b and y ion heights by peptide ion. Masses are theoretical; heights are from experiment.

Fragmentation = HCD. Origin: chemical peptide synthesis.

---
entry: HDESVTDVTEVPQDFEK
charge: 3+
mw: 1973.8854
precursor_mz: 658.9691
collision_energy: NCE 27
mass: [147.11, 253.09, 276.16, 284.62, 335.15, 382.18, 392.66, 423.22, 431.72, 442.19, 469.17, 492.72, 538.25, 546.76, 557.24, 568.24, 666.31, 669.28, 763.36, 784.31, 862.43, 883.38, 984.43, 991.47, 1092.52, 1113.47, 1212.54]
intensity: [3, 2, 1, 2, 1, 24, 3, 3, 4, 8, 2, 16, 4, 1, 1, 10, 2, 5, 100, 33, 17, 17, 4, 10, 11, 18, 4]
annotation: ["y1", "b2", "y2", "b5(2+)", "b6(2+)", "y6(2+)", "b7(2+)", "y3", "y7(2+)", "b8(2+)", "b4", "b9(2+)", "y4", "y9(2+)", "b10(2+)", "b5", "y5", "b6", "y6", "b7", "y7", "b8", "b9", "y8", "y9", "b10", "b11"]

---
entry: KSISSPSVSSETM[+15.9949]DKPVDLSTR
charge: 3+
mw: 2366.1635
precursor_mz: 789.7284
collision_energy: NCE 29
mass: [175.12, 216.13, 329.22, 363.20, 394.22, 416.25, 458.27, 476.28, 503.28, 589.30, 591.31, 639.82, 687.37, 690.38, 747.86, 786.44, 787.43, 790.88, 791.37, 840.91, 873.47, 884.43, 915.53, 932.95, 946.45, 960.50, 976.47, 1019.98, 1030.55, 1076.53, 1089.54, 1120.04]
intensity: [19, 7, 9, 7, 4, 7, 11, 35, 15, 4, 11, 15, 4, 4, 6, 11, 100, 4, 17, 6, 6, 9, 17, 65, 9, 4, 19, 31, 9, 13, 6, 26]
annotation: ["y1", "b2", "b3", "y3", "y7(2+)", "b4", "y8(2+)", "y4", "b5", "y10(2+)", "y5", "y11(2+)", "b7", "y6", "y13(2+)", "b8", "y7", "b15(2+)", "y14(2+)", "y15(2+)", "b9", "y16(2+)", "y8", "y17(2+)", "b18(2+)", "b10", "y18(2+)", "y19(2+)", "y9", "y20(2+)", "b11", "y21(2+)"]

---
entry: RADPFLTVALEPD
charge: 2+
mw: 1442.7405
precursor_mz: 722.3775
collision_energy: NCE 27
mass: [134.04, 231.10, 343.17, 360.14, 401.22, 450.75, 486.27, 542.81, 587.29, 700.38, 801.43, 900.49, 971.53, 1084.61, 1213.66]
intensity: [3, 100, 7, 4, 4, 10, 23, 4, 2, 4, 5, 8, 19, 11, 68]
annotation: ["y1", "y2", "b3", "y3", "b7(2+)", "b8(2+)", "b9(2+)", "b10(2+)", "b5", "b6", "b7", "b8", "b9", "b10", "b11"]

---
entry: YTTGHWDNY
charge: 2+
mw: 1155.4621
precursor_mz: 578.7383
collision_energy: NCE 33
mass: [182.08, 265.12, 431.18, 497.21, 560.25, 597.23, 734.29, 746.33, 791.31, 861.35, 892.36, 975.40, 993.41]
intensity: [100, 71, 5, 5, 65, 80, 38, 29, 31, 64, 82, 60, 45]
annotation: ["y1", "b2", "b7(2+)", "y8(2+)", "b5", "y4", "y5", "b6", "y6", "b7", "y7", "b8", "y8"]

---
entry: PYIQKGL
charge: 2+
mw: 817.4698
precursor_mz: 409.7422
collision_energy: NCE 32
mass: [132.10, 189.12, 261.12, 317.22, 344.19, 374.21, 445.28, 502.27, 558.36, 630.36, 687.38, 721.42]
intensity: [15, 12, 63, 100, 3, 11, 29, 8, 25, 1, 2, 24]
annotation: ["y1", "y2", "b2", "y3", "b6(2+)", "b3", "y4", "b4", "y5", "b5", "b6", "y6"]

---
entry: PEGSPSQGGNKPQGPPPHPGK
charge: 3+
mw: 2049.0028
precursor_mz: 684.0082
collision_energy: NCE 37
mass: [147.11, 204.13, 227.10, 284.12, 301.19, 371.16, 438.25, 468.21, 506.27, 535.30, 555.24, 570.32, 632.35, 684.36, 729.40, 748.39, 786.43, 791.91, 840.43, 875.42, 883.95, 911.39, 912.46, 914.48, 976.98, 1011.54, 1139.63, 1310.70, 1367.72, 1582.81, 1679.86]
intensity: [14, 29, 33, 22, 100, 21, 4, 4, 3, 6, 4, 2, 16, 9, 18, 3, 23, 4, 13, 3, 2, 3, 4, 2, 2, 44, 4, 3, 4, 2, 2]
annotation: ["y1", "y2", "b2", "b3", "y3", "b4", "y4", "b5", "y10(2+)", "y5", "b6", "y11(2+)", "y6", "y14(2+)", "y7", "y15(2+)", "y8", "y16(2+)", "y17(2+)", "b18(2+)", "y18(2+)", "b10", "y19(2+)", "y9", "y20(2+)", "y10", "y11", "y13", "y14", "y16", "y17"]

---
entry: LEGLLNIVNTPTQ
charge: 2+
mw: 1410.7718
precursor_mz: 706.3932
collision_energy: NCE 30
mass: [147.08, 243.13, 248.12, 300.16, 345.18, 413.24, 446.22, 526.32, 640.37, 659.34, 753.45, 852.52, 1067.61]
intensity: [62, 14, 18, 29, 100, 14, 20, 8, 17, 8, 16, 11, 12]
annotation: ["y1", "b2", "y2", "b3", "y3", "b4", "y4", "b5", "b6", "y6", "b7", "b8", "b10"]

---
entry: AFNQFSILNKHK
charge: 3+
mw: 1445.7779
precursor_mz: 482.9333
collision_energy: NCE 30
mass: [147.11, 219.11, 284.17, 320.20, 376.74, 412.27, 420.26, 493.79, 526.31, 557.82, 614.84, 639.39, 688.38, 752.48, 839.51, 986.58]
intensity: [20, 26, 29, 2, 2, 8, 14, 24, 18, 20, 100, 34, 26, 17, 49, 34]
annotation: ["y1", "b2", "y2", "y5(2+)", "y6(2+)", "y3", "y7(2+)", "y8(2+)", "y4", "y9(2+)", "y10(2+)", "y5", "y11(2+)", "y6", "y7", "y8"]